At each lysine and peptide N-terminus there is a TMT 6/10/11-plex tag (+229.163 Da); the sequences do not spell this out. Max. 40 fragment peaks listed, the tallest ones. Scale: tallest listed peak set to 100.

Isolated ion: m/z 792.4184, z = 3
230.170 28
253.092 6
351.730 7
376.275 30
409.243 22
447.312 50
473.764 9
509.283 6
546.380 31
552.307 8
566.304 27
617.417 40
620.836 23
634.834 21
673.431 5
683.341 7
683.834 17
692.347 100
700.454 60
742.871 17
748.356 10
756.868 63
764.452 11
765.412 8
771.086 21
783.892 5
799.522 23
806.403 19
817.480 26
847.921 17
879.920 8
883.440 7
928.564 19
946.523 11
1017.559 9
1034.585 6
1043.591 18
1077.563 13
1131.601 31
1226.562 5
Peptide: KDDEANHDEVM(ox)AVAK
Probability correct: 0.99
Modifications: oxidation on M11
Formula: C92[13C]12H170N23[15N]3O34S
Calculated monoisotopic mass: 2374.2407 Da
Precursor mass error: -3.1 ppm
Matched intensity: 86%
Observed mass: 2374.233 Da
Stretches of unproven order: K1-D2
Annotation:
376.275,y1
447.312,y2
546.380,y3
617.417,y4
764.452,y5
351.730,b2++
817.480,b3
409.243,b3++
946.523,b4
473.764,b4++
1017.559,b5
509.283,b5++
1131.601,b6
566.304,b6++
634.834,b7++
692.347,b8++
756.868,b9++
806.403,b10++
879.920,b11++
700.454,y5-CH4SO
799.522,y6-CH4SO
928.564,y7-CH4SO
1043.591,y8-CH4SO
683.341,b8-H2O++
683.834,b8-NH3++
748.356,b9-NH3++
771.086,precursor-CH4SO+++
253.092,int. HD
230.170,cleaved tag

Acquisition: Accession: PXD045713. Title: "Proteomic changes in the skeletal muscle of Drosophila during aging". The material is from Drosophila melanogaster. Sample details: run type: fraction series; strain: w1118; material: thorax (skeletal muscle), male; mixed conditions: age 1 week and 8 weeks; fraction: 4. The sample was digested using trypsin. Fragmentation was carried out by HCD, with Orbitrap Fusion as the instrument.